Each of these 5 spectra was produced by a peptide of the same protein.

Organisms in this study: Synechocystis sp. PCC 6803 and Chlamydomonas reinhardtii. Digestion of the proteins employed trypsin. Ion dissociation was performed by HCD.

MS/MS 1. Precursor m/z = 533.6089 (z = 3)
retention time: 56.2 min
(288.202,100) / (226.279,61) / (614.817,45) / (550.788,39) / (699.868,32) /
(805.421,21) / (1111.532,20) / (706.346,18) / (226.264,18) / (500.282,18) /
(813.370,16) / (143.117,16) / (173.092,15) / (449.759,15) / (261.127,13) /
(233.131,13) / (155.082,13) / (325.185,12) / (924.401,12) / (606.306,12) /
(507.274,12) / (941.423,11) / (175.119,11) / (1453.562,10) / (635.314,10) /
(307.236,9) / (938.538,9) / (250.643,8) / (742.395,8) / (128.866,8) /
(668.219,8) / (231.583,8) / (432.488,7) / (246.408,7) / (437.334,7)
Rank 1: EAGLQSN(+0.98)RLEPDLR
Conf.: 0.99
Lower-ranked matches: n/a
Peak assignments: 173.092: a(2), 175.119: y(1), 250.643: y(4)(2+), 288.202: y(2), 449.759: y(7)(2+), 500.282: y(4), 507.274: y(8)(2+), 550.788: y(9)(2+), 606.306: y(10)-NH3(2+), 614.817: y(10)(2+), 699.868: y(12)(2+)

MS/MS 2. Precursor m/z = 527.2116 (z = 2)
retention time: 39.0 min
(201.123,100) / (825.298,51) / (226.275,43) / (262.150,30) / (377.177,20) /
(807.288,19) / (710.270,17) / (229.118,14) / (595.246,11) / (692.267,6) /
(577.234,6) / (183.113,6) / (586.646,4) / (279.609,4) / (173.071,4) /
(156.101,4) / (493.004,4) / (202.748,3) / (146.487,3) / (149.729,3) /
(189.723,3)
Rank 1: DLDDW(+31.99)DSR
Conf.: 0.90
Lower-ranked matches: n/a
Peak assignments: 201.123: a(2), 229.118: b(2), 262.150: y(2), 377.177: y(3), 577.234: y(4)-H2O, 595.246: y(4), 692.267: y(5)-H2O, 710.270: y(5), 807.288: y(6)-H2O, 825.298: y(6)

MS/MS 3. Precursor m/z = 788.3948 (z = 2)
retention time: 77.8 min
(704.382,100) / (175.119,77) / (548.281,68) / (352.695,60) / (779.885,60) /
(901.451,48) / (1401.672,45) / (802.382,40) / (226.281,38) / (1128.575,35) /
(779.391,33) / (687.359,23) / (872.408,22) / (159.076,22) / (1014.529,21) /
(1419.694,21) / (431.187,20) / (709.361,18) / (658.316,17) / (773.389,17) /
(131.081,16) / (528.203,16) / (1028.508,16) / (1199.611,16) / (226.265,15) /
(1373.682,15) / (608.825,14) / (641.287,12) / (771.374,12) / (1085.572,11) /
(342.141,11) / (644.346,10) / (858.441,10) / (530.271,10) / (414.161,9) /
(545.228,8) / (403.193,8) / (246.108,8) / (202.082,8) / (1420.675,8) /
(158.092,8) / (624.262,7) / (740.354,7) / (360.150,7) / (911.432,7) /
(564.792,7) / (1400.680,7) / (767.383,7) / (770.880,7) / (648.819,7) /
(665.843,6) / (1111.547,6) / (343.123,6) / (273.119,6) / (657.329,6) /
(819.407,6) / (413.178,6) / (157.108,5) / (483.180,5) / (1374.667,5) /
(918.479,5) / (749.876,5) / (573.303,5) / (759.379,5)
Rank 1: SASNANLVDRPFER
Conf.: 0.99
Lower-ranked matches: n/a
Peak assignments: 131.081: a(2), 157.108: y(1)-H2O, 158.092: y(1)-NH3, 159.076: b(2), 175.119: y(1), 202.082: int(SN), 246.108: b(3), 273.119: int(ASN), 342.141: b(4)-H2O, 343.123: b(4)-NH3, 360.150: b(4), 403.193: a(5), 413.178: b(5)-H2O, 414.161: b(5)-NH3, 431.187: b(5), 528.203: b(6)-NH3, 530.271: y(4)-H2O, 545.228: b(6), 548.281: y(4), 564.792: y(9)-NH3(2+), 573.303: y(9)(2+), 608.825: y(10)(2+), 641.287: b(7)-NH3, 657.329: y(11)-NH3(2+), 658.316: b(7), 665.843: y(11)(2+), 687.359: y(5)-NH3, 704.382: y(5), 709.361: y(12)(2+), 740.354: b(8)-NH3, 779.391: parent-H2O(2+), 779.885: parent-NH3(2+), 802.382: y(6)-NH3, 819.407: y(6), 872.408: b(9), 901.451: y(7)-NH3, 918.479: y(7), 1014.529: y(8)-NH3, 1028.508: b(10), 1128.575: y(9)-NH3, 1199.611: y(10)-NH3, 1373.682: a(13), 1400.680: y(12)-NH3, 1401.672: b(13)

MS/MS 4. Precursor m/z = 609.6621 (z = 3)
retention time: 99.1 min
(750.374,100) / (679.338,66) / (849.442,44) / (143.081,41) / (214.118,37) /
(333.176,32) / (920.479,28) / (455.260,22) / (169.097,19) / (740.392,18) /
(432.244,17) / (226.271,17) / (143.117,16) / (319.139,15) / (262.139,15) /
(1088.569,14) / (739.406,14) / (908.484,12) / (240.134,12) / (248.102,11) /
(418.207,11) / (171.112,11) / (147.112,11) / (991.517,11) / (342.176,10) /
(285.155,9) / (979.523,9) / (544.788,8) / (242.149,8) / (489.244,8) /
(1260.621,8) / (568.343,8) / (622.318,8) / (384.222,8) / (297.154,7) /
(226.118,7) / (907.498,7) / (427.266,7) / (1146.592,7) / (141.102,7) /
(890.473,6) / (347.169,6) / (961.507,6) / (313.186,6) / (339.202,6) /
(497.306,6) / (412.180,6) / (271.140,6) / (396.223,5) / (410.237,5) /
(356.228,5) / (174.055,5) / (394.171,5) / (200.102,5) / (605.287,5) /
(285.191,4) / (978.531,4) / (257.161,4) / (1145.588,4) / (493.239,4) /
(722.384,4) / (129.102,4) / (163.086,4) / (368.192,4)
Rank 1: AAAAGLLNGPAAVAGW(+3.99)VADK
Conf.: 0.90
Lower-ranked matches: n/a
Peak assignments: 129.102: y(1)-H2O, 141.102: int(PA-CO), 143.081: b(2), 143.117: int(GL-CO), 147.112: y(1), 169.097: int(PA), 171.112: int(GL), 200.102: int(AAG), 214.118: b(3), 226.118: int(GPA), 240.134: int(PAA), 242.149: int(AGL), 248.102: int(GW(+3.99)), 257.161: a(4), 262.139: y(2), 271.140: int(AAAG), 285.155: b(4), 297.154: int(GPAA), 313.186: int(AAGL), 319.139: int(AGW(+3.99)), 333.176: y(3), 339.202: int(PAAV), 342.176: b(5), 347.169: int(GW(+3.99)V), 410.237: int(PAAVA), 418.207: int(VAGW(+3.99)), 427.266: a(6), 432.244: y(4), 455.260: b(6), 544.788: y(11)(2+), 568.343: b(7), 605.287: y(5)-NH3, 622.318: y(5), 679.338: y(6), 722.384: b(9)-NH3, 739.406: b(9), 750.374: y(7), 849.442: y(8), 890.473: b(11)-NH3, 907.498: b(11), 920.479: y(9), 961.507: b(12)-NH3, 978.531: b(12), 991.517: y(10), 1088.569: y(11), 1145.588: y(12)

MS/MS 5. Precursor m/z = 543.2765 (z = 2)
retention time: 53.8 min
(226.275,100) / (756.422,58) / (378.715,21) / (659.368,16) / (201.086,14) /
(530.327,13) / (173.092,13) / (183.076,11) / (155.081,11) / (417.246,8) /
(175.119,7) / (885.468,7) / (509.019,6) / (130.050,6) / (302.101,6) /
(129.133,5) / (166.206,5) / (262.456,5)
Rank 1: EAEPQ(+0.98)LLER
Conf.: 0.99
Lower-ranked matches: n/a
Peak assignments: 173.092: a(2), 175.119: y(1), 183.076: b(2)-H2O, 201.086: b(2), 378.715: y(6)(2+), 417.246: y(3), 530.327: y(4), 659.368: y(5), 756.422: y(6), 885.468: y(7)

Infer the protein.
Iron-sulfur cluster biosynthesis family (CHLRE_07g338350v5, A0A2K3DKE5, Chlamydomonas reinhardtii).

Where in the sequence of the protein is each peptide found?
EAGLQSNRLEPDLR (109-122), AAAAGLLNGPAAVAGWVADK (512-531), SASNANLVDRPFER (545-558), EAEPQLLER (582-590), DLDDWDSR (591-598).

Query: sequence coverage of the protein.
10% (65 of 638 residues).